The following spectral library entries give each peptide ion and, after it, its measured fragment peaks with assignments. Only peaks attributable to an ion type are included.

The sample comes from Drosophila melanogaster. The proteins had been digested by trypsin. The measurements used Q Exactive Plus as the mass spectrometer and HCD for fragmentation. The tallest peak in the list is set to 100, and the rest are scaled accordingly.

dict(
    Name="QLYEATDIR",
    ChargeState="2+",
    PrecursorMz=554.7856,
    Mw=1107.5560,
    peak_mz=[84.045, 86.097, 88.040, 101.071, 102.055, 112.087, 136.076, 175.119, 214.155, 224.140, 225.123, 242.150, 265.118, 288.203, 293.113, 364.149, 388.186, 403.230, 504.277, 516.246, 545.781, 575.315, 686.346, 704.357, 803.356, 867.420, 980.502],
    RelativeIntensity=[21.2, 67.6, 4.9, 14.1, 18.7, 4.7, 96.0, 24.5, 41.4, 18.8, 5.4, 13.3, 10.0, 100.0, 22.9, 5.5, 9.4, 8.2, 15.2, 5.6, 53.1, 48.6, 7.0, 36.8, 25.4, 68.2, 5.1],
    assignment=["Imm-E-H2O", "Imm-L/I", "Imm-D", "a1", "Imm-E", "Imm-R-NH3", "Imm-Y", "y1", "a2", "b2-H2O", "b2-NH3", "b2", "int(YE-CO)", "y2", "int(YE)", "int(YEA)", "b3-NH3", "y3", "y4", "b4-H2O", "parent-H2O²⁺", "y5", "y6-H2O", "y6", "b7-H2O", "y7", "y8"]
)
Estimated probability: 99%